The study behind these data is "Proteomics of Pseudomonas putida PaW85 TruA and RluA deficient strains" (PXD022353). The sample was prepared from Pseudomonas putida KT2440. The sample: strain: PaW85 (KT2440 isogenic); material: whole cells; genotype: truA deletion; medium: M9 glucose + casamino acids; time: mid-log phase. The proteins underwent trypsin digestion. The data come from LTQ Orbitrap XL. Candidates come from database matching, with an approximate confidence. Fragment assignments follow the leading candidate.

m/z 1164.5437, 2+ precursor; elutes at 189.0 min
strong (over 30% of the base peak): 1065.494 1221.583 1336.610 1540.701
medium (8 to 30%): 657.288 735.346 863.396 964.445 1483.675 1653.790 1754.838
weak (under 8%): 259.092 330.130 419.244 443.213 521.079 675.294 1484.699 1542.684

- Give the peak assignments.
  y(15) at 1540.701 | y(10) at 1065.494 | y(12) at 1221.583 | y(13) at 1336.610 | y(16) at 1653.790 | y(14) at 1483.675 | y(17) at 1754.838 | b(6)-H2O at 657.288 | y(8) at 863.396 | y(9) at 964.445 | y(6) at 735.346 | b(4) at 443.213 | b(6) at 675.294 | y(3) at 419.244 | internal AEE at 330.130 | internal EE at 259.092

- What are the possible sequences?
  IAEEMTLGFDGVTTGASNDIMR
Posterior probability: 0.99
Could also be: none

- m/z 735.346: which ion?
  Assignment for m/z 735.346: y(6), i.e. the last 6 residues (SNDIMR), charge 1+.

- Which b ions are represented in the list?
  b4 and b6.

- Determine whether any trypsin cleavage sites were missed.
  It has none.